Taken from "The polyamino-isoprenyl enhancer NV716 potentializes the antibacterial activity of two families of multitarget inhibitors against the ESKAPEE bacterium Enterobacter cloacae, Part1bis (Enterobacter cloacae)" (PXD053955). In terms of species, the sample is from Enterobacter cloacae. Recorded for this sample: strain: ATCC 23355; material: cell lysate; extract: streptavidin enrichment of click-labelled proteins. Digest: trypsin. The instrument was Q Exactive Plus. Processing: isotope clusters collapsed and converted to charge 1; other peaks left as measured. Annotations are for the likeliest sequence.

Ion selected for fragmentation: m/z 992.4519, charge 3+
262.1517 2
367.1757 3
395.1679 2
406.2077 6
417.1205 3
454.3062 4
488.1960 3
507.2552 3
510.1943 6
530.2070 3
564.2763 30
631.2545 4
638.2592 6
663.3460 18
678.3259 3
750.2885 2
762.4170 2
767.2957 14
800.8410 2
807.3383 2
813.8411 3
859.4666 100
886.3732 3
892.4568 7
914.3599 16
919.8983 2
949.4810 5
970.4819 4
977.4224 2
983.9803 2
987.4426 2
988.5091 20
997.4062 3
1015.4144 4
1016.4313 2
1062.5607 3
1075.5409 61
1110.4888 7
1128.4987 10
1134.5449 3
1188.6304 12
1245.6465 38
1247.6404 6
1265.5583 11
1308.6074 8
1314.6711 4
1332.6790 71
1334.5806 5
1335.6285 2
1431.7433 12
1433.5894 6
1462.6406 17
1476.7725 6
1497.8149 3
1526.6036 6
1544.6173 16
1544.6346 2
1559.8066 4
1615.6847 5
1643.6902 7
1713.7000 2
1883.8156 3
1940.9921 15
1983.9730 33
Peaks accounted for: 262.1517: y2 +SR, 406.2077: y4 +GS, 507.2552: y5 +T, 564.2763: y6 +G, 663.3460: y7 +V, 762.4170: y8 +V, 859.4666: y9 +P, 988.5091: y10 +E, 1075.5409: y11 +S, 1188.6304: y12 +L, 1245.6465: y13 +G, 1332.6790: y14 +S, 1431.7433: y15 +V, 1559.8066: y16 +Q, 395.1679: b4, 510.1943: b5 +D, 638.2592: b6 +Q, 767.2957: b7 +E, 914.3599: b8 +F, 1015.4144: b9 +T, 1128.4987: b10 +I, 1265.5583: b11 +H, 1544.6173: b13 +C[+47.9847]Q, 1643.6902: b14 +V, 1314.6711: y14-H2O, 997.4062: b9-H2O, 1110.4888: b10-H2O, 1526.6036: b13-H2O, 813.8411: b14-NH3++, 1713.7000: b15-NH3, 1883.8156: b17-NH3, 367.1757: a4, 886.3732: a8, 1615.6847: a14, 417.1205: internal HC[+47.9847]Q, 530.2070: internal IHC[+47.9847]Q
Candidates, best first:
  GEAHDQEFTIHC[+47.9847]QVSGLSEPVVGTGSSR | 90%
Chemical formula: C122H191N37O48S
Mass error: -0.8 ppm
Taxon: Enterobacter cloacae
Order not shown by the fragments: G1-H4, G25-S26, S27-R28